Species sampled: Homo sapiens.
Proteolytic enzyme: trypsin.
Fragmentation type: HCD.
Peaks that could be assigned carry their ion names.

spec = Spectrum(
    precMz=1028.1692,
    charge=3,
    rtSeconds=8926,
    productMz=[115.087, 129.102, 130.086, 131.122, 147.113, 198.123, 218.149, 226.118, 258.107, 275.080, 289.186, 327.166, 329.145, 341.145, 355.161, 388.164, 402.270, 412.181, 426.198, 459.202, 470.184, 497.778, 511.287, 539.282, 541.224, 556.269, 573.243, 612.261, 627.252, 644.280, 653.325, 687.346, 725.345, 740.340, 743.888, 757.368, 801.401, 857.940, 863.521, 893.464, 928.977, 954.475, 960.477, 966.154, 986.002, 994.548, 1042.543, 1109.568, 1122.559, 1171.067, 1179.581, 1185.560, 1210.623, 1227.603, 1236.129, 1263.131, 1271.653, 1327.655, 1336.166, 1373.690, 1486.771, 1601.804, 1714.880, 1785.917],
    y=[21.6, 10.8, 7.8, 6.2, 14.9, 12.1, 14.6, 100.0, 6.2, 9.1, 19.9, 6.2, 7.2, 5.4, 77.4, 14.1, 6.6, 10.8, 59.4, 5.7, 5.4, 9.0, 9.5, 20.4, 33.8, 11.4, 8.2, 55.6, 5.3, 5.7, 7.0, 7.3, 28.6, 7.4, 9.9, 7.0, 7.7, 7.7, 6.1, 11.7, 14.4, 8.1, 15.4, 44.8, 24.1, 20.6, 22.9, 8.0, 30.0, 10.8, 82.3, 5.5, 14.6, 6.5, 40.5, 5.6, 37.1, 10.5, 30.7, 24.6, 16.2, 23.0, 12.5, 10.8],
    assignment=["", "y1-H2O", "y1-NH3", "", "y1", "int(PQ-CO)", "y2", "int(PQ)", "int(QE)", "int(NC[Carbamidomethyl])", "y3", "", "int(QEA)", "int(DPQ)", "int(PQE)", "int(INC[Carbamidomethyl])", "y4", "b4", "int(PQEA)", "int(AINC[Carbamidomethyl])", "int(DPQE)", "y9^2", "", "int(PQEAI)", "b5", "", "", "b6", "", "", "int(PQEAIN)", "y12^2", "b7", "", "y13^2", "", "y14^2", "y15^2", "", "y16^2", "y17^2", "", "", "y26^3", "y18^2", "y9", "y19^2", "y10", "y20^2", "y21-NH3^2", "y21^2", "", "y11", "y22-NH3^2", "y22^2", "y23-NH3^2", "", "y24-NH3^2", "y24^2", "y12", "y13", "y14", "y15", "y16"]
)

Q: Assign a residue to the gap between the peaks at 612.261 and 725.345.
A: A residue mass of 113.084, that of leucine or isoleucine (L/I), matches the observed gap of 113.084.

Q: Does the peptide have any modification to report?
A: Yes, carbamidomethylation on C9.

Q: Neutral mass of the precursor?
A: 3081.486 Da. Working: subtract the proton mass 1.00728 from the m/z, then multiply by 3.

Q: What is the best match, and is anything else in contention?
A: ADPQEAINC[Carbamidomethyl]LNAAIDIYTDMGRFTIAAK, 99%